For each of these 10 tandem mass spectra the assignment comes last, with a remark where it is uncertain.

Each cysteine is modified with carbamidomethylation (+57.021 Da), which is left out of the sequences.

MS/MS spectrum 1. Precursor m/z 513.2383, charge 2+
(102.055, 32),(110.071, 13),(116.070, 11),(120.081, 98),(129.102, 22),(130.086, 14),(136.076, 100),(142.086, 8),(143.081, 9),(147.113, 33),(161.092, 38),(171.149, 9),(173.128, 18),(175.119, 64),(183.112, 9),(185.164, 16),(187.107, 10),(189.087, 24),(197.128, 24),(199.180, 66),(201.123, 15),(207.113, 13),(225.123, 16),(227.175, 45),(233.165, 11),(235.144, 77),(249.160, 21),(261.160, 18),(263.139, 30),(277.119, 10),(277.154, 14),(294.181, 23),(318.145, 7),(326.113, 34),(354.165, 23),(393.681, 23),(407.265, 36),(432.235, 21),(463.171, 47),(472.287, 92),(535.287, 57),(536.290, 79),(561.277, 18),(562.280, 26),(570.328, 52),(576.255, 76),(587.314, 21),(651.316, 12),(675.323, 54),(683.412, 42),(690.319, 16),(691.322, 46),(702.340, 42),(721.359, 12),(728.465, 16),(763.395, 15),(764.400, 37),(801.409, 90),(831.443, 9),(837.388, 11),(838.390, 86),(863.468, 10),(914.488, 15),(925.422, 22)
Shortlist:
1. TSFEEWAR | highly likely, 90%
Peak identities:
(102.055, 32) (Imm-E),(110.071, 13) (unknown),(116.070, 11) (unknown),(120.081, 98) (Imm-F),(129.102, 22) (unknown),(130.086, 14) (unknown),(136.076, 100) (unknown),(142.086, 8) (unknown),(143.081, 9) (unknown),(147.113, 33) (unknown),(161.092, 38) (a2),(171.149, 9) (unknown),(173.128, 18) (unknown),(175.119, 64) (y1),(183.112, 9) (unknown),(185.164, 16) (unknown),(187.107, 10) (unknown),(189.087, 24) (b2),(197.128, 24) (unknown),(199.180, 66) (unknown),(201.123, 15) (unknown),(207.113, 13) (unknown),(225.123, 16) (unknown),(227.175, 45) (unknown),(233.165, 11) (unknown),(235.144, 77) (unknown),(249.160, 21) (unknown),(261.160, 18) (unknown),(263.139, 30) (unknown),(277.119, 10) (unknown),(277.154, 14) (unknown),(294.181, 23) (unknown),(318.145, 7) (b3-18),(326.113, 34) (unknown),(354.165, 23) (unknown),(393.681, 23) (unknown),(407.265, 36) (unknown),(432.235, 21) (y3),(463.171, 47) (unknown),(472.287, 92) (unknown),(535.287, 57) (unknown),(536.290, 79) (unknown),(561.277, 18) (y4),(562.280, 26) (unknown),(570.328, 52) (unknown),(576.255, 76) (unknown),(587.314, 21) (unknown),(651.316, 12) (unknown),(675.323, 54) (unknown),(683.412, 42) (unknown),(690.319, 16) (y5),(691.322, 46) (unknown),(702.340, 42) (unknown),(721.359, 12) (unknown),(728.465, 16) (unknown),(763.395, 15) (unknown),(764.400, 37) (unknown),(801.409, 90) (unknown),(831.443, 9) (unknown),(837.388, 11) (y6),(838.390, 86) (unknown),(863.468, 10) (unknown),(914.488, 15) (unknown),(925.422, 22) (unknown)

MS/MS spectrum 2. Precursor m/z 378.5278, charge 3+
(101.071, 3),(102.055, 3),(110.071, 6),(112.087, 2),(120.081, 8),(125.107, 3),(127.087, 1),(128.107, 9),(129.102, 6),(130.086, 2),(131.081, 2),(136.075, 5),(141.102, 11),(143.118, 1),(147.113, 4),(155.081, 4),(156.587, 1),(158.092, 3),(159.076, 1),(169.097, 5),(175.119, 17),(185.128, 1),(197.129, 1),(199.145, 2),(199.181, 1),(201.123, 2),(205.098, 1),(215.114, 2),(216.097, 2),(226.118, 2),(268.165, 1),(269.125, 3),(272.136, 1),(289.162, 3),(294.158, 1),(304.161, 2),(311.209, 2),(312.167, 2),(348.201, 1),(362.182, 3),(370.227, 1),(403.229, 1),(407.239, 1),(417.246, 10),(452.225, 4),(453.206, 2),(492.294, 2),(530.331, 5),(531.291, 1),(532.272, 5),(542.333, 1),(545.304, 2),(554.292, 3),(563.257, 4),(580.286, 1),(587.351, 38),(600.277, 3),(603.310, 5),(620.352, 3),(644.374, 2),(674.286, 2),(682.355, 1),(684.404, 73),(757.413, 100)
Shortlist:
1. [Delta:H(2)C(2)]-ERIEQYNR | less likely, 25%
Peak identities:
(101.071, 3) (Imm-Q),(102.055, 3) (Imm-E),(110.071, 6) (unknown),(112.087, 2) (Imm-R-17),(120.081, 8) (unknown),(125.107, 3) (unknown),(127.087, 1) (unknown),(128.107, 9) (unknown),(129.102, 6) (unknown),(130.086, 2) (unknown),(131.081, 2) (unknown),(136.075, 5) (Imm-Y),(141.102, 11) (unknown),(143.118, 1) (unknown),(147.113, 4) (unknown),(155.081, 4) (unknown),(156.587, 1) (b2(2+)),(158.092, 3) (y1-17),(159.076, 1) (unknown),(169.097, 5) (unknown),(175.119, 17) (y1),(185.128, 1) (unknown),(197.129, 1) (unknown),(199.145, 2) (unknown),(199.181, 1) (unknown),(201.123, 2) (unknown),(205.098, 1) (unknown),(215.114, 2) (unknown),(216.097, 2) (unknown),(226.118, 2) (unknown),(268.165, 1) (unknown),(269.125, 3) (unknown),(272.136, 1) (y2-17),(289.162, 3) (y2),(294.158, 1) (b2-18),(304.161, 2) (unknown),(311.209, 2) (unknown),(312.167, 2) (b2),(348.201, 1) (unknown),(362.182, 3) (unknown),(370.227, 1) (unknown),(403.229, 1) (unknown),(407.239, 1) (b3-18),(417.246, 10) (unknown),(452.225, 4) (y3),(453.206, 2) (unknown),(492.294, 2) (unknown),(530.331, 5) (unknown),(531.291, 1) (unknown),(532.272, 5) (unknown),(542.333, 1) (unknown),(545.304, 2) (unknown),(554.292, 3) (b4),(563.257, 4) (y4-17),(580.286, 1) (y4),(587.351, 38) (unknown),(600.277, 3) (unknown),(603.310, 5) (unknown),(620.352, 3) (unknown),(644.374, 2) (unknown),(674.286, 2) (unknown),(682.355, 1) (b5),(684.404, 73) (unknown),(757.413, 100) (unknown)

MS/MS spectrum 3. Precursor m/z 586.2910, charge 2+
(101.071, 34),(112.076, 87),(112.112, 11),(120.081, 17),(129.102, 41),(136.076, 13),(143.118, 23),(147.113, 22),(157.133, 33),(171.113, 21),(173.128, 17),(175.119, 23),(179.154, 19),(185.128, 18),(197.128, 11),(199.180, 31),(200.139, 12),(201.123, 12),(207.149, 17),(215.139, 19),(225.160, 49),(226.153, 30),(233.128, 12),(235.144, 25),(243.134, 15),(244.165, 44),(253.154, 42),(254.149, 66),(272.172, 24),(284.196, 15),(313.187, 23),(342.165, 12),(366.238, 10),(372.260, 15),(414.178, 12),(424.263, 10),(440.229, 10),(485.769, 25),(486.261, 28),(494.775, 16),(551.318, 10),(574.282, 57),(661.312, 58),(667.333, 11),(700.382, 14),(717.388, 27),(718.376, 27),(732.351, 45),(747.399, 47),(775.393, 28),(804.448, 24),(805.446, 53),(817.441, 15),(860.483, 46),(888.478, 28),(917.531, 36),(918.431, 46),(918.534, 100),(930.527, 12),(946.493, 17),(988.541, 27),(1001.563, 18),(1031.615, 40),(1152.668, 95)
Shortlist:
1. [Delta:H(2)C(2)]-LNWASPGSGEK | more likely than not, 80%
Peak identities:
(101.071, 34) (unknown),(112.076, 87) (unknown),(112.112, 11) (a1),(120.081, 17) (unknown),(129.102, 41) (y1-18),(136.076, 13) (unknown),(143.118, 23) (unknown),(147.113, 22) (y1),(157.133, 33) (unknown),(171.113, 21) (unknown),(173.128, 17) (unknown),(175.119, 23) (unknown),(179.154, 19) (unknown),(185.128, 18) (unknown),(197.128, 11) (unknown),(199.180, 31) (unknown),(200.139, 12) (unknown),(201.123, 12) (unknown),(207.149, 17) (unknown),(215.139, 19) (unknown),(225.160, 49) (unknown),(226.153, 30) (a2),(233.128, 12) (unknown),(235.144, 25) (unknown),(243.134, 15) (unknown),(244.165, 44) (unknown),(253.154, 42) (unknown),(254.149, 66) (b2),(272.172, 24) (unknown),(284.196, 15) (unknown),(313.187, 23) (unknown),(342.165, 12) (unknown),(366.238, 10) (unknown),(372.260, 15) (unknown),(414.178, 12) (unknown),(424.263, 10) (unknown),(440.229, 10) (b3),(485.769, 25) (unknown),(486.261, 28) (unknown),(494.775, 16) (unknown),(551.318, 10) (unknown),(574.282, 57) (y6),(661.312, 58) (y7),(667.333, 11) (unknown),(700.382, 14) (unknown),(717.388, 27) (unknown),(718.376, 27) (unknown),(732.351, 45) (y8),(747.399, 47) (unknown),(775.393, 28) (unknown),(804.448, 24) (unknown),(805.446, 53) (unknown),(817.441, 15) (unknown),(860.483, 46) (unknown),(888.478, 28) (unknown),(917.531, 36) (unknown),(918.431, 46) (y9),(918.534, 100) (unknown),(930.527, 12) (unknown),(946.493, 17) (unknown),(988.541, 27) (unknown),(1001.563, 18) (unknown),(1031.615, 40) (unknown),(1152.668, 95) (unknown)

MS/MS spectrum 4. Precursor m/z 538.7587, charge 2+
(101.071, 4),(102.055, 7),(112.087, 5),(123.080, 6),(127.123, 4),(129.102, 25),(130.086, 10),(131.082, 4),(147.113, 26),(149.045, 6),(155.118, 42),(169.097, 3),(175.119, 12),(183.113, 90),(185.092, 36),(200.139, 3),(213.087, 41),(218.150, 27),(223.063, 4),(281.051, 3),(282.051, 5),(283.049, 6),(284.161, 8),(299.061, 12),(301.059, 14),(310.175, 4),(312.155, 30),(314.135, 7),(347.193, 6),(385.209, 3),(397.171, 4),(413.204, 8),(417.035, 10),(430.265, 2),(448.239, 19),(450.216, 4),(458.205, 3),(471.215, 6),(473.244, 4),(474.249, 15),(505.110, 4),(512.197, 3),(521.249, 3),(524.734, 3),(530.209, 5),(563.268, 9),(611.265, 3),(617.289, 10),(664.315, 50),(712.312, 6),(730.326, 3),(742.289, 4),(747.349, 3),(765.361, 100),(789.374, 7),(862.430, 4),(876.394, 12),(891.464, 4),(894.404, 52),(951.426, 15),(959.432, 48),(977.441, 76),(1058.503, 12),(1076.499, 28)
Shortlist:
1. [Delta:H(2)C(2)]-VGETTDTEAK | more likely than not, 75%
Peak identities:
(101.071, 4) (unknown),(102.055, 7) (Imm-E),(112.087, 5) (unknown),(123.080, 6) (unknown),(127.123, 4) (unknown),(129.102, 25) (y1-18),(130.086, 10) (y1-17),(131.082, 4) (unknown),(147.113, 26) (y1),(149.045, 6) (unknown),(155.118, 42) (a2),(169.097, 3) (unknown),(175.119, 12) (unknown),(183.113, 90) (b2),(185.092, 36) (unknown),(200.139, 3) (y2-18),(213.087, 41) (unknown),(218.150, 27) (y2),(223.063, 4) (unknown),(281.051, 3) (unknown),(282.051, 5) (unknown),(283.049, 6) (unknown),(284.161, 8) (a3),(299.061, 12) (unknown),(301.059, 14) (unknown),(310.175, 4) (unknown),(312.155, 30) (b3),(314.135, 7) (unknown),(347.193, 6) (y3),(385.209, 3) (a4),(397.171, 4) (unknown),(413.204, 8) (b4),(417.035, 10) (unknown),(430.265, 2) (unknown),(448.239, 19) (y4),(450.216, 4) (unknown),(458.205, 3) (unknown),(471.215, 6) (unknown),(473.244, 4) (unknown),(474.249, 15) (unknown),(505.110, 4) (unknown),(512.197, 3) (unknown),(521.249, 3) (unknown),(524.734, 3) (unknown),(530.209, 5) (unknown),(563.268, 9) (y5),(611.265, 3) (b6-18),(617.289, 10) (unknown),(664.315, 50) (y6),(712.312, 6) (b7-18),(730.326, 3) (b7),(742.289, 4) (unknown),(747.349, 3) (y7-18),(765.361, 100) (y7),(789.374, 7) (unknown),(862.430, 4) (unknown),(876.394, 12) (y8-18),(891.464, 4) (unknown),(894.404, 52) (y8),(951.426, 15) (y9),(959.432, 48) (unknown),(977.441, 76) (unknown),(1058.503, 12) (unknown),(1076.499, 28) (unknown)

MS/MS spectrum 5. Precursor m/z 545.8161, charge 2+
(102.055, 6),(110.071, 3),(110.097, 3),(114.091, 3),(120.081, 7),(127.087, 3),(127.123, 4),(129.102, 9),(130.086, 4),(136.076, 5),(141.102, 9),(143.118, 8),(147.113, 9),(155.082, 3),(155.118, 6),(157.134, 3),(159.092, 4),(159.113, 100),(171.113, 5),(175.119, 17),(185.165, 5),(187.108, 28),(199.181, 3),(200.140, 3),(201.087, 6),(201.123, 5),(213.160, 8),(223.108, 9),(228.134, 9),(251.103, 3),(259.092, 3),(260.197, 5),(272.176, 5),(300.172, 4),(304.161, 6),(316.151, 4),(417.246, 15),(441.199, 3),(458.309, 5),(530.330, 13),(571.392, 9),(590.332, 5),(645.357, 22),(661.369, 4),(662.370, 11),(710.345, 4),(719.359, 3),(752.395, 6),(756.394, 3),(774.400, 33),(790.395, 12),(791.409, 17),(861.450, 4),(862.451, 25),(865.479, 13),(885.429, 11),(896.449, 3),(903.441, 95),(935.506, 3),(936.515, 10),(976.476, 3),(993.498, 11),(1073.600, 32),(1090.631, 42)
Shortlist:
1. [Delta:H(2)C(2)]-KALYEIATR | less likely, 30%
2. KARM[Oxidation]GLLER as its M+1 isotope | less likely, 10%
Another sequence also explains some of the peaks.
Peak identities (top candidate):
(102.055, 6) (Imm-E),(110.071, 3) (unknown),(110.097, 3) (unknown),(114.091, 3) (unknown),(120.081, 7) (unknown),(127.087, 3) (unknown),(127.123, 4) (a1),(129.102, 9) (unknown),(130.086, 4) (unknown),(136.076, 5) (Imm-Y),(141.102, 9) (unknown),(143.118, 8) (unknown),(147.113, 9) (unknown),(155.082, 3) (unknown),(155.118, 6) (b1),(157.134, 3) (unknown),(159.092, 4) (unknown),(159.113, 100) (unknown),(171.113, 5) (unknown),(175.119, 17) (y1),(185.165, 5) (unknown),(187.108, 28) (unknown),(199.181, 3) (unknown),(200.140, 3) (unknown),(201.087, 6) (unknown),(201.123, 5) (unknown),(213.160, 8) (unknown),(223.108, 9) (unknown),(228.134, 9) (unknown),(251.103, 3) (unknown),(259.092, 3) (unknown),(260.197, 5) (unknown),(272.176, 5) (unknown),(300.172, 4) (unknown),(304.161, 6) (unknown),(316.151, 4) (unknown),(417.246, 15) (unknown),(441.199, 3) (unknown),(458.309, 5) (unknown),(530.330, 13) (unknown),(571.392, 9) (unknown),(590.332, 5) (unknown),(645.357, 22) (unknown),(661.369, 4) (unknown),(662.370, 11) (unknown),(710.345, 4) (unknown),(719.359, 3) (unknown),(752.395, 6) (y6),(756.394, 3) (unknown),(774.400, 33) (unknown),(790.395, 12) (unknown),(791.409, 17) (unknown),(861.450, 4) (unknown),(862.451, 25) (unknown),(865.479, 13) (y7),(885.429, 11) (unknown),(896.449, 3) (unknown),(903.441, 95) (unknown),(935.506, 3) (unknown),(936.515, 10) (y8),(976.476, 3) (unknown),(993.498, 11) (unknown),(1073.600, 32) (unknown),(1090.631, 42) (precursor)

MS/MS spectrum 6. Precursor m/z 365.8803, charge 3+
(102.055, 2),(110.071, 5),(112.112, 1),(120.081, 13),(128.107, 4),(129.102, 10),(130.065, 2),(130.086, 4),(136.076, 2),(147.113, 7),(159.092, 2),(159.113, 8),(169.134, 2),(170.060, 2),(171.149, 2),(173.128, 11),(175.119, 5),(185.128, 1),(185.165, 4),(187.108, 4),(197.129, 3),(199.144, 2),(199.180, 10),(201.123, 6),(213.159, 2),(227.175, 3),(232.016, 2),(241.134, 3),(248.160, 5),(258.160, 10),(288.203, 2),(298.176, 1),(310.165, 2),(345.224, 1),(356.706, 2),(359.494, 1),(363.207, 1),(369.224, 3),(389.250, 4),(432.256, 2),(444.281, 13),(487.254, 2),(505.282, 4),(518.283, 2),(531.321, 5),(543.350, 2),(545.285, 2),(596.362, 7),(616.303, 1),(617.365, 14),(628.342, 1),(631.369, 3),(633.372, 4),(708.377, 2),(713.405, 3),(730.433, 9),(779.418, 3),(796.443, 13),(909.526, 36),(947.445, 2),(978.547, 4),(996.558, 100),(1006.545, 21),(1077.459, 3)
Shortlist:
1. VSLAEARPPR | more likely than not, 75%
Peak identities:
(102.055, 2) (Imm-E),(110.071, 5) (unknown),(112.112, 1) (unknown),(120.081, 13) (unknown),(128.107, 4) (unknown),(129.102, 10) (unknown),(130.065, 2) (unknown),(130.086, 4) (unknown),(136.076, 2) (unknown),(147.113, 7) (unknown),(159.092, 2) (unknown),(159.113, 8) (a2),(169.134, 2) (unknown),(170.060, 2) (unknown),(171.149, 2) (unknown),(173.128, 11) (int. SL-28),(175.119, 5) (y1),(185.128, 1) (int. LA),(185.165, 4) (unknown),(187.108, 4) (b2),(197.129, 3) (unknown),(199.144, 2) (unknown),(199.180, 10) (unknown),(201.123, 6) (int. SL),(213.159, 2) (unknown),(227.175, 3) (unknown),(232.016, 2) (unknown),(241.134, 3) (unknown),(248.160, 5) (unknown),(258.160, 10) (unknown),(288.203, 2) (unknown),(298.176, 1) (unknown),(310.165, 2) (unknown),(345.224, 1) (unknown),(356.706, 2) (unknown),(359.494, 1) (unknown),(363.207, 1) (y6(2+)),(369.224, 3) (y3),(389.250, 4) (unknown),(432.256, 2) (unknown),(444.281, 13) (unknown),(487.254, 2) (unknown),(505.282, 4) (unknown),(518.283, 2) (unknown),(531.321, 5) (unknown),(543.350, 2) (unknown),(545.285, 2) (unknown),(596.362, 7) (y5),(616.303, 1) (unknown),(617.365, 14) (unknown),(628.342, 1) (unknown),(631.369, 3) (unknown),(633.372, 4) (unknown),(708.377, 2) (y6-17),(713.405, 3) (unknown),(730.433, 9) (unknown),(779.418, 3) (y7-17),(796.443, 13) (y7),(909.526, 36) (y8),(947.445, 2) (unknown),(978.547, 4) (y9-18),(996.558, 100) (y9),(1006.545, 21) (unknown),(1077.459, 3) (unknown)

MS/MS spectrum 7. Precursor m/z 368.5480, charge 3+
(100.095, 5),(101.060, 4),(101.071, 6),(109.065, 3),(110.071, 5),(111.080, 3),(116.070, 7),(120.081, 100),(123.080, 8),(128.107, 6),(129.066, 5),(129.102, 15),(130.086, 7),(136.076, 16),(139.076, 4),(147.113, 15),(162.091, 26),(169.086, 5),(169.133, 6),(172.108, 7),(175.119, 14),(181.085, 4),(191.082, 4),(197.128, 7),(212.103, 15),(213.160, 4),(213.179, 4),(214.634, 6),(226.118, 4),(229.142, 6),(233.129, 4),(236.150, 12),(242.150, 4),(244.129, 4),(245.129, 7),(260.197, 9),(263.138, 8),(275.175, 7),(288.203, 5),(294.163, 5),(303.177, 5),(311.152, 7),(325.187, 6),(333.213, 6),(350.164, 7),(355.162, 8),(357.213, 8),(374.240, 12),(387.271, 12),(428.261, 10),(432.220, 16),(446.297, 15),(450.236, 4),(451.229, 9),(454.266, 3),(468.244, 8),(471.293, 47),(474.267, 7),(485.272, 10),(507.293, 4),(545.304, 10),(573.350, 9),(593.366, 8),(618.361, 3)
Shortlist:
1. DKLQFPNLK as its M+1 isotope | almost certain, 99%
Peak identities:
(100.095, 5) (unknown),(101.060, 4) (unknown),(101.071, 6) (Imm-Q),(109.065, 3) (unknown),(110.071, 5) (unknown),(111.080, 3) (unknown),(116.070, 7) (unknown),(120.081, 100) (Imm-F),(123.080, 8) (unknown),(128.107, 6) (unknown),(129.066, 5) (unknown),(129.102, 15) (y1-18),(130.086, 7) (y1-17),(136.076, 16) (unknown),(139.076, 4) (unknown),(147.113, 15) (y1),(162.091, 26) (unknown),(169.086, 5) (unknown),(169.133, 6) (unknown),(172.108, 7) (unknown),(175.119, 14) (unknown),(181.085, 4) (unknown),(191.082, 4) (unknown),(197.128, 7) (unknown),(212.103, 15) (unknown),(213.160, 4) (unknown),(213.179, 4) (unknown),(214.634, 6) (unknown),(226.118, 4) (b2-18),(229.142, 6) (unknown),(233.129, 4) (unknown),(236.150, 12) (y4(2+)),(242.150, 4) (unknown),(244.129, 4) (b2),(245.129, 7) (unknown),(260.197, 9) (y2),(263.138, 8) (unknown),(275.175, 7) (unknown),(288.203, 5) (unknown),(294.163, 5) (unknown),(303.177, 5) (unknown),(311.152, 7) (unknown),(325.187, 6) (int. PNL),(333.213, 6) (unknown),(350.164, 7) (unknown),(355.162, 8) (unknown),(357.213, 8) (b3),(374.240, 12) (y3),(387.271, 12) (unknown),(428.261, 10) (unknown),(432.220, 16) (unknown),(446.297, 15) (unknown),(450.236, 4) (unknown),(451.229, 9) (unknown),(454.266, 3) (y4-17),(468.244, 8) (b4-17),(471.293, 47) (y4),(474.267, 7) (unknown),(485.272, 10) (b4),(507.293, 4) (unknown),(545.304, 10) (unknown),(573.350, 9) (unknown),(593.366, 8) (unknown),(618.361, 3) (y5)

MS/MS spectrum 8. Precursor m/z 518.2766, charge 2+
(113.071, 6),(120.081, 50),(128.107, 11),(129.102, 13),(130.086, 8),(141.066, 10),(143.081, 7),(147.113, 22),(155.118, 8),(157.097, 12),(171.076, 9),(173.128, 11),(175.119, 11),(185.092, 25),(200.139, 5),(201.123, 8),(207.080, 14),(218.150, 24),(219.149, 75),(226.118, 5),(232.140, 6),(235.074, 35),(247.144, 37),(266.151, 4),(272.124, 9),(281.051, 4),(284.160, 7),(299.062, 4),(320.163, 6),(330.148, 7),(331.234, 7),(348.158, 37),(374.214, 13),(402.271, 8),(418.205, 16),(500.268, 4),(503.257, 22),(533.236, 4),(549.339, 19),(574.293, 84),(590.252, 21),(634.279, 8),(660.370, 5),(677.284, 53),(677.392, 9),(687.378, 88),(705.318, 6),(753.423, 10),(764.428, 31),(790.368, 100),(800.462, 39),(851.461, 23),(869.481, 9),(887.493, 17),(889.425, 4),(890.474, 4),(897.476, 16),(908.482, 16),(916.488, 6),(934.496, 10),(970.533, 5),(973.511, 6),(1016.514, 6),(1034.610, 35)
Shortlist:
1. [Delta:H(2)C(2)]-TGSSQFAIAK | more likely than not, 75%
Peak identities:
(113.071, 6) (unknown),(120.081, 50) (Imm-F),(128.107, 11) (unknown),(129.102, 13) (y1-18),(130.086, 8) (y1-17),(141.066, 10) (unknown),(143.081, 7) (unknown),(147.113, 22) (y1),(155.118, 8) (unknown),(157.097, 12) (a2),(171.076, 9) (unknown),(173.128, 11) (unknown),(175.119, 11) (unknown),(185.092, 25) (b2),(200.139, 5) (y2-18),(201.123, 8) (y2-17),(207.080, 14) (unknown),(218.150, 24) (y2),(219.149, 75) (unknown),(226.118, 5) (unknown),(232.140, 6) (unknown),(235.074, 35) (unknown),(247.144, 37) (unknown),(266.151, 4) (unknown),(272.124, 9) (b3),(281.051, 4) (unknown),(284.160, 7) (unknown),(299.062, 4) (unknown),(320.163, 6) (unknown),(330.148, 7) (unknown),(331.234, 7) (y3),(348.158, 37) (unknown),(374.214, 13) (unknown),(402.271, 8) (y4),(418.205, 16) (unknown),(500.268, 4) (unknown),(503.257, 22) (unknown),(533.236, 4) (unknown),(549.339, 19) (y5),(574.293, 84) (unknown),(590.252, 21) (unknown),(634.279, 8) (b6),(660.370, 5) (y6-17),(677.284, 53) (unknown),(677.392, 9) (y6),(687.378, 88) (unknown),(705.318, 6) (b7),(753.423, 10) (unknown),(764.428, 31) (y7),(790.368, 100) (unknown),(800.462, 39) (unknown),(851.461, 23) (y8),(869.481, 9) (unknown),(887.493, 17) (unknown),(889.425, 4) (unknown),(890.474, 4) (y9-18),(897.476, 16) (unknown),(908.482, 16) (y9),(916.488, 6) (unknown),(934.496, 10) (unknown),(970.533, 5) (unknown),(973.511, 6) (unknown),(1016.514, 6) (unknown),(1034.610, 35) (unknown)

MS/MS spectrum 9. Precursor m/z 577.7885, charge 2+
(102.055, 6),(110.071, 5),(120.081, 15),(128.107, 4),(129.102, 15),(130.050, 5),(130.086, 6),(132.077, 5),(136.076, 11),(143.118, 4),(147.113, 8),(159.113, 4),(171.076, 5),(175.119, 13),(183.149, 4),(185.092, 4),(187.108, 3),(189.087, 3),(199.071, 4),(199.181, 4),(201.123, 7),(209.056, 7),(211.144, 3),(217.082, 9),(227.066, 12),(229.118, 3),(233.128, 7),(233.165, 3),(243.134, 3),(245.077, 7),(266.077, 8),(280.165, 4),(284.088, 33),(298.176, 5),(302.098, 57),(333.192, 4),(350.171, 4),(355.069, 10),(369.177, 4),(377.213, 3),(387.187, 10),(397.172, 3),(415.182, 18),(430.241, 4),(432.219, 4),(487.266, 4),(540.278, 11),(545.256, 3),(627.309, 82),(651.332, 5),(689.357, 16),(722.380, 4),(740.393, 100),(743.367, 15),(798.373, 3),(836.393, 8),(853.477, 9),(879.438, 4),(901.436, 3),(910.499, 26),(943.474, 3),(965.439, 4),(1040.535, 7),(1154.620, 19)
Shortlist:
1. [Acetyl]-DSGLISYTTR | highly likely, 85%
Peak identities:
(102.055, 6) (unknown),(110.071, 5) (unknown),(120.081, 15) (unknown),(128.107, 4) (unknown),(129.102, 15) (unknown),(130.050, 5) (a1),(130.086, 6) (unknown),(132.077, 5) (unknown),(136.076, 11) (Imm-Y),(143.118, 4) (unknown),(147.113, 8) (unknown),(159.113, 4) (unknown),(171.076, 5) (unknown),(175.119, 13) (y1),(183.149, 4) (unknown),(185.092, 4) (unknown),(187.108, 3) (unknown),(189.087, 3) (unknown),(199.071, 4) (unknown),(199.181, 4) (unknown),(201.123, 7) (int. IS),(209.056, 7) (unknown),(211.144, 3) (unknown),(217.082, 9) (a2),(227.066, 12) (b2-18),(229.118, 3) (unknown),(233.128, 7) (unknown),(233.165, 3) (unknown),(243.134, 3) (unknown),(245.077, 7) (b2),(266.077, 8) (unknown),(280.165, 4) (unknown),(284.088, 33) (b3-18),(298.176, 5) (unknown),(302.098, 57) (b3),(333.192, 4) (unknown),(350.171, 4) (unknown),(355.069, 10) (unknown),(369.177, 4) (unknown),(377.213, 3) (y3),(387.187, 10) (a4),(397.172, 3) (b4-18),(415.182, 18) (b4),(430.241, 4) (unknown),(432.219, 4) (unknown),(487.266, 4) (unknown),(540.278, 11) (y4),(545.256, 3) (unknown),(627.309, 82) (y5),(651.332, 5) (unknown),(689.357, 16) (unknown),(722.380, 4) (y6-18),(740.393, 100) (y6),(743.367, 15) (unknown),(798.373, 3) (unknown),(836.393, 8) (unknown),(853.477, 9) (y7),(879.438, 4) (unknown),(901.436, 3) (unknown),(910.499, 26) (y8),(943.474, 3) (unknown),(965.439, 4) (unknown),(1040.535, 7) (unknown),(1154.620, 19) (unknown)

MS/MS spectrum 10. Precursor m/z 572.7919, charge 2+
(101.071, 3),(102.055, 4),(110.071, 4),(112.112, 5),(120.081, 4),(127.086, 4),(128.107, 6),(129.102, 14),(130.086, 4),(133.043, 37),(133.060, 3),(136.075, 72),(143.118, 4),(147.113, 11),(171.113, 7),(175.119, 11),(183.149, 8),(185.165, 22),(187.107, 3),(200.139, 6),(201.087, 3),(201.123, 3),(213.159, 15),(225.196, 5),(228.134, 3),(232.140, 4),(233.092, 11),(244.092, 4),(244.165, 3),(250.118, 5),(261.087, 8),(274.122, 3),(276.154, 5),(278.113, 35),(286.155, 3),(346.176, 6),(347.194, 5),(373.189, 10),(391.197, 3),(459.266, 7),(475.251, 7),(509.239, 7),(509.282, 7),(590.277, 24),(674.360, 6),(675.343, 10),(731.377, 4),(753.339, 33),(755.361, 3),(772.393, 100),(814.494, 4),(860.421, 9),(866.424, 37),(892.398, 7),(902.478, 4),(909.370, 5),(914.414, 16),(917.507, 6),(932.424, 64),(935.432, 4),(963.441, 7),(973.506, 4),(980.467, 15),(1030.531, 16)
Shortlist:
1. VLCPTN[Deamidated]NIGR | highly likely, 95%
Peak identities:
(101.071, 3) (unknown),(102.055, 4) (unknown),(110.071, 4) (unknown),(112.112, 5) (unknown),(120.081, 4) (unknown),(127.086, 4) (unknown),(128.107, 6) (unknown),(129.102, 14) (unknown),(130.086, 4) (unknown),(133.043, 37) (Imm-C(cam)),(133.060, 3) (unknown),(136.075, 72) (unknown),(143.118, 4) (unknown),(147.113, 11) (unknown),(171.113, 7) (unknown),(175.119, 11) (y1),(183.149, 8) (unknown),(185.165, 22) (a2),(187.107, 3) (unknown),(200.139, 6) (unknown),(201.087, 3) (unknown),(201.123, 3) (unknown),(213.159, 15) (b2),(225.196, 5) (unknown),(228.134, 3) (unknown),(232.140, 4) (y2),(233.092, 11) (unknown),(244.092, 4) (unknown),(244.165, 3) (unknown),(250.118, 5) (unknown),(261.087, 8) (unknown),(274.122, 3) (unknown),(276.154, 5) (unknown),(278.113, 35) (unknown),(286.155, 3) (unknown),(346.176, 6) (unknown),(347.194, 5) (unknown),(373.189, 10) (b3),(391.197, 3) (unknown),(459.266, 7) (y4),(475.251, 7) (unknown),(509.239, 7) (unknown),(509.282, 7) (unknown),(590.277, 24) (unknown),(674.360, 6) (unknown),(675.343, 10) (y6),(731.377, 4) (unknown),(753.339, 33) (unknown),(755.361, 3) (y7-17),(772.393, 100) (y7),(814.494, 4) (unknown),(860.421, 9) (unknown),(866.424, 37) (unknown),(892.398, 7) (unknown),(902.478, 4) (unknown),(909.370, 5) (unknown),(914.414, 16) (y8-18),(917.507, 6) (unknown),(932.424, 64) (y8),(935.432, 4) (unknown),(963.441, 7) (unknown),(973.506, 4) (unknown),(980.467, 15) (unknown),(1030.531, 16) (unknown)

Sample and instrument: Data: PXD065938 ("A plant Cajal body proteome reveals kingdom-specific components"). The origin of the sample is Nicotiana benthamiana. The proteins had been digested by trypsin. Fragments with a clear isotope pattern were recalculated as singly charged ions.